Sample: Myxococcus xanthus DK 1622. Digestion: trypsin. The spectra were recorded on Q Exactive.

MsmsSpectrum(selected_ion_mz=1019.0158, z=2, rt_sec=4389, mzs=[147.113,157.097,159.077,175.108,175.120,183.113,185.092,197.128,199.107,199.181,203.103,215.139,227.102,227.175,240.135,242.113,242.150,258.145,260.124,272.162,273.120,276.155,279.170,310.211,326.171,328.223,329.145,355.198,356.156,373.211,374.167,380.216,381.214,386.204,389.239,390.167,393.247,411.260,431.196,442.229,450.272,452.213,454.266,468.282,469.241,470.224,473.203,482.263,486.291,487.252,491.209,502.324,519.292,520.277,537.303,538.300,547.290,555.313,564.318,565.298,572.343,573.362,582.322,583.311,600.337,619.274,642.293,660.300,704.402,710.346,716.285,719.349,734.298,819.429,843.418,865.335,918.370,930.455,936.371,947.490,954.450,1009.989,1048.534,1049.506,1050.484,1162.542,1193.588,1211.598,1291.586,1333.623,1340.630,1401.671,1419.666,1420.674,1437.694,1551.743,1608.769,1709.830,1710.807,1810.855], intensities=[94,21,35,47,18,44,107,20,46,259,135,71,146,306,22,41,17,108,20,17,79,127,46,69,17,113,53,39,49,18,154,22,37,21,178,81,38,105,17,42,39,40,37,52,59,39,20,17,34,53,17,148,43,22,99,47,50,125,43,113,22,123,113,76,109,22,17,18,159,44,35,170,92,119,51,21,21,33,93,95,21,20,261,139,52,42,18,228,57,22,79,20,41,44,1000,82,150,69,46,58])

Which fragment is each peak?
147.113 = y1+ +K | 276.155 = y2+ +E | 389.239 = y3+ +L | 502.324 = y4+ +L | 573.362 = y5+ +A | 704.402 = y6+ +M | 819.429 = y7+ +D | 947.490 = y8+ +Q | 1048.534 = y9+ +T | 1211.598 = y10+ +Y | 1340.630 = y11+ +E | 1437.694 = y12+ +P | 719.349 = y12++ | 1551.743 = y13+ +N | 1608.769 = y14+ +G | 1810.855 = y16+ +TT | 227.175 = b2+ +LL | 328.223 = b3+ +T | 486.291 = b5+ +TG | 600.337 = b6+ +N | 1333.623 = b12+ | 258.145 = y2-H2O+ | 930.455 = y8-NH3+ | 1193.588 = y10-H2O+ | 1420.674 = y12-NH3+ | 710.346 = y12-H2O++ | 310.211 = b3-H2O+ | 411.260 = b4-H2O+ | 468.282 = b5-H2O+ | 582.322 = b6-H2O+ | 583.311 = b6-NH3+ | 199.181 = a2+ | 572.343 = a6+ | 159.077 = internal TG | 175.108 = internal TT-CO | 185.092 = internal TT-H2O | 197.128 = internal LT-H2O | 199.107 = internal PE-CO | 203.103 = internal TT | 215.139 = internal LT | 227.102 = internal PE | 242.113 = internal TTG-H2O | 260.124 = internal TTG | 273.120 = internal TGN | 373.211 = internal LTTG | 374.167 = internal TTGN | 390.167 = internal PEY | 431.196 = internal DMAL | 619.274 = internal PEYTQ | 734.298 = internal PEYTQD

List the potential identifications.
LLTTGNPEYTQDMALLEK (confidence 99%)

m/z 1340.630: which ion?
The peak at m/z 1340.630 is assigned to y11+, which represents the last 11 residues (EYTQDMALLEK), charge 1+.

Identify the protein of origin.
Biotin synthase (bioB, Q1DCV9), residues 317 to 334.

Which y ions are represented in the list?
y1, y2, y3, y4, y5, y6, y7, y8, y9, y10, y11, y12, y13, y14 and y16.

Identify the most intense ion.
The peak at m/z 1437.694 comes from y12+, that is, the last 12 residues (PEYTQDMALLEK), charge 1+.